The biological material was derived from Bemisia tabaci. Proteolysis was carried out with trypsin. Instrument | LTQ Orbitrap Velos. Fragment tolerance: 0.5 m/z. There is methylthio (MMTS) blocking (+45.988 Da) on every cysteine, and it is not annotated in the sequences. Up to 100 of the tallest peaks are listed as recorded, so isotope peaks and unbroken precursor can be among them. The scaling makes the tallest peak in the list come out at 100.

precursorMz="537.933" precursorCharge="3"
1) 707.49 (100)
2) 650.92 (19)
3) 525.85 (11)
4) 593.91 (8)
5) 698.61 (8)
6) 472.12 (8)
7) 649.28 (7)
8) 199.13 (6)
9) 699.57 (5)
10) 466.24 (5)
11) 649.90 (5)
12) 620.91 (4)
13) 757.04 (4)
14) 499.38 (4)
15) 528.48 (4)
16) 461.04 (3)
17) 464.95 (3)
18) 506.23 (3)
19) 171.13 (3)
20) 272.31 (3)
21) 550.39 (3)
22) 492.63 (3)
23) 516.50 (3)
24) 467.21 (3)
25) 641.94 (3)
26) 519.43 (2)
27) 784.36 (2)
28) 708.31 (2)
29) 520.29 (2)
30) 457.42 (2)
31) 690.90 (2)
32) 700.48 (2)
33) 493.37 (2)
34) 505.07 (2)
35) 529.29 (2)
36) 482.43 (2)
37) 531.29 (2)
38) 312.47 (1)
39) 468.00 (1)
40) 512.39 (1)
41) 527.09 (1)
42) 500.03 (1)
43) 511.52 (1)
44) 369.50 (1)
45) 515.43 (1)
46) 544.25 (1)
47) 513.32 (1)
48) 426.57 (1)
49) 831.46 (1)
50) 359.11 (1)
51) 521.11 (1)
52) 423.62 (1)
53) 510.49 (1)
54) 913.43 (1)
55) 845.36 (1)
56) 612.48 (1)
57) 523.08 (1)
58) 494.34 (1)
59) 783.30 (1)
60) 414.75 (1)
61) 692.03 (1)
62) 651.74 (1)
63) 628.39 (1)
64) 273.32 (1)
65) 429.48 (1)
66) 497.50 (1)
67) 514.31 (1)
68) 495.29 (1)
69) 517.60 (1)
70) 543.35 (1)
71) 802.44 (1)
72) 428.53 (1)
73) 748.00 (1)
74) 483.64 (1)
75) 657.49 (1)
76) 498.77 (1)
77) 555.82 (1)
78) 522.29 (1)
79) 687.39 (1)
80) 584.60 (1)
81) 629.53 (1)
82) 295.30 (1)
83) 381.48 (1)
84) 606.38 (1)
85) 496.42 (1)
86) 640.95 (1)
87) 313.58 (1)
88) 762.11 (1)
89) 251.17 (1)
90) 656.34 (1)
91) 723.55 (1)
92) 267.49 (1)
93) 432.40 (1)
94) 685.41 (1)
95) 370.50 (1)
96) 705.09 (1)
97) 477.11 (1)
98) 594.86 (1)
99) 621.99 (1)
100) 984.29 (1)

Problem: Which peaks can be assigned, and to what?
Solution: y8²⁺ 457.42; y10²⁺ +DA 550.39; y12²⁺ +NS 650.92; y13²⁺ +L 707.49; y14²⁺ +V 757.04; b2 +VV 199.13; a2 171.13; y11²⁺ or b12²⁺ 593.91

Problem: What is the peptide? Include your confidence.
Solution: VVLNSDAPEFGGHNR (99%)

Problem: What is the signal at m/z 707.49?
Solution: The peak at m/z 707.49 is assigned to y13²⁺, which represents the last 13 residues (LNSDAPEFGGHNR), charge 2+.

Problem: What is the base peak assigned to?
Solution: m/z 707.49 = y13²⁺; the last 13 residues (LNSDAPEFGGHNR), charge 2+.